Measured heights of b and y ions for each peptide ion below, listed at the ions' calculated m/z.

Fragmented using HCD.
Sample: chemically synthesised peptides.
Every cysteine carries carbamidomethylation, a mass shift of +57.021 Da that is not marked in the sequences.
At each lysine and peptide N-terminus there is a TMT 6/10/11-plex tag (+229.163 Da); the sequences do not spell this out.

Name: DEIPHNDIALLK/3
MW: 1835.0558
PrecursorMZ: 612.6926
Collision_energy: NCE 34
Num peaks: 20
345.197 3 b(1)
376.276 28 y(1)
411.221 21 b(5)^2+
468.243 18 b(6)^2+
474.240 12 b(2)
489.360 30 y(2)
525.756 100 b(7)^2+
582.298 24 b(8)^2+
587.324 49 b(3)
602.444 28 y(3)
617.817 33 b(9)^2+
625.377 3 y(9)^2+
673.481 44 y(4)
674.359 8 b(10)^2+
684.377 5 b(4)
730.901 2 b(11)^2+
786.565 13 y(5)
821.435 5 b(5)
901.592 11 y(6)
1015.635 10 y(7)

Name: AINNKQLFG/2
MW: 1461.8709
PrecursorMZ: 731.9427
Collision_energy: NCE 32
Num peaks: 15
223.108 3 y(2)
301.207 27 b(1)
414.291 18 b(2)
500.321 22 b(5)^2+
528.334 12 b(3)
564.351 90 b(6)^2+
620.893 100 b(7)^2+
642.377 9 b(4)
694.427 68 b(8)^2+
821.508 10 y(5)
935.551 10 y(6)
999.635 4 b(5)
1049.594 34 y(7)
1127.694 2 b(6)
1162.678 24 y(8)

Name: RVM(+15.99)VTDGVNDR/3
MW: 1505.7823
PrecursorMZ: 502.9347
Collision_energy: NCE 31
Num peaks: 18
175.119 97 y(1)
193.639 5 b(1)^2+
243.174 2 b(2)^2+
290.146 3 y(2)
316.691 5 b(3)^2+
366.225 4 b(4)^2+
388.680 3 y(7)^2+
404.189 11 y(3)
416.749 4 b(5)^2+
474.263 79 b(6)^2+
502.773 100 b(7)^2+
552.308 21 b(8)^2+
560.279 70 y(5)
609.329 12 b(9)^2+
666.843 58 b(10)^2+
675.306 37 y(6)
776.353 19 y(7)
875.422 5 y(8)

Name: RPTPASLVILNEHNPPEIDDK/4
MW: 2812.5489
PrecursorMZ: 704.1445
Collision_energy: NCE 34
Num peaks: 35
376.276 11 y(1)
376.734 2 b(5)^2+
386.271 1 b(1)
420.250 2 b(6)^2+
473.258 11 y(6)^2+
476.793 8 b(7)^2+
491.303 8 y(2)
521.785 100 y(7)^2+
526.327 19 b(8)^2+
553.324 23 b(13)^3+
578.806 3 y(8)^2+
582.869 22 b(9)^2+
591.339 60 b(14)^3+
606.330 11 y(3)
623.690 7 b(15)^3+
639.411 13 b(10)^2+
647.335 1 y(9)^2+
696.432 16 b(11)^2+
699.055 1 b(17)^3+
719.414 7 y(4)
760.954 39 b(12)^2+
825.420 1 y(12)^2+
829.483 12 b(13)^2+
839.494 1 b(6)
848.456 4 y(5)
881.962 1 y(13)^2+
886.504 27 b(14)^2+
945.509 16 y(6)
952.578 2 b(7)
1042.562 37 y(7)
1051.646 3 b(8)
1156.605 4 y(8)
1164.730 3 b(9)
1277.814 1 b(10)
1520.900 3 b(12)

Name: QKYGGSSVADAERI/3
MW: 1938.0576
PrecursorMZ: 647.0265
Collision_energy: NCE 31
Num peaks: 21
288.203 14 y(2)
358.247 10 b(2)^2+
439.779 9 b(3)^2+
468.289 6 b(4)^2+
488.283 55 y(4)
496.800 2 b(5)^2+
540.316 6 b(6)^2+
583.832 10 b(7)^2+
633.366 19 b(8)^2+
668.885 10 b(9)^2+
674.347 6 y(6)
726.398 100 b(10)^2+
761.917 9 b(11)^2+
773.415 3 y(7)
791.425 8 y(13)^2+
826.438 17 b(12)^2+
860.447 2 y(8)
947.479 2 y(9)
1004.501 2 y(10)
1061.522 3 y(11)
1079.625 2 b(6)

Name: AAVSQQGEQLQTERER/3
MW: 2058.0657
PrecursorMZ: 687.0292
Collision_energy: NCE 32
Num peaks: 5
175.119 100 y(1)
230.635 50 y(3)^2+
471.313 50 b(3)
530.281 50 y(8)^2+
942.984 100 b(15)^2+

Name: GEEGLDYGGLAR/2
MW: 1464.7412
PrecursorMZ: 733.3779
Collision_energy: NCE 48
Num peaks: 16
175.119 100 y(1)
246.156 15 y(2)
287.192 28 b(1)
359.240 6 y(3)
416.234 32 b(2)
473.283 9 y(5)
545.277 23 b(3)
602.298 44 b(4)
636.346 56 y(6)
715.382 12 b(5)
751.373 3 y(7)
830.409 52 b(6)
921.479 4 y(9)
993.473 3 b(7)
1050.521 7 y(10)
1107.516 5 b(9)

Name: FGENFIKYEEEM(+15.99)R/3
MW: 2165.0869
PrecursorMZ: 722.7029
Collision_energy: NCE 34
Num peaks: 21
175.119 42 y(1)
322.154 39 y(2)
377.239 21 b(1)
434.260 6 b(2)
451.197 11 y(3)
563.303 21 b(3)
580.240 9 y(4)
615.305 3 y(7)^2+
647.882 71 b(7)^2+
677.346 44 b(4)
729.413 27 b(8)^2+
745.382 4 y(9)^2+
793.935 50 b(9)^2+
802.403 7 y(10)^2+
824.414 21 b(5)
858.456 52 b(10)^2+
872.345 5 y(6)
895.435 6 y(12)^2+
922.977 100 b(11)^2+
937.498 30 b(6)
996.495 11 b(12)^2+

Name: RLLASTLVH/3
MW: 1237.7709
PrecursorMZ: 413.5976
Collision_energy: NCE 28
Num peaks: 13
156.077 100 y(1)
193.639 2 b(1)^2+
255.145 6 y(2)
385.758 4 b(5)^2+
436.282 47 b(6)^2+
469.277 1 y(4)
492.824 92 b(7)^2+
542.358 44 b(8)^2+
556.309 2 y(5)
627.346 2 y(6)
770.509 1 b(5)
871.556 14 b(6)
984.640 18 b(7)

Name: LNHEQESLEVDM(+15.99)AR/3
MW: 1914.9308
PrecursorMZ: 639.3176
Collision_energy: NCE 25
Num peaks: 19
175.119 9 y(1)
297.682 17 b(3)^2+
362.203 65 b(4)^2+
393.191 11 y(3)
426.232 94 b(5)^2+
457.297 12 b(2)
490.754 99 b(6)^2+
508.218 25 y(4)
534.270 100 b(7)^2+
590.812 13 b(8)^2+
594.356 25 b(3)
655.333 72 b(9)^2+
704.867 13 b(10)^2+
723.399 33 b(4)
736.329 84 y(6)
762.381 24 b(11)^2+
849.413 26 y(7)
936.445 35 y(8)
1065.488 26 y(9)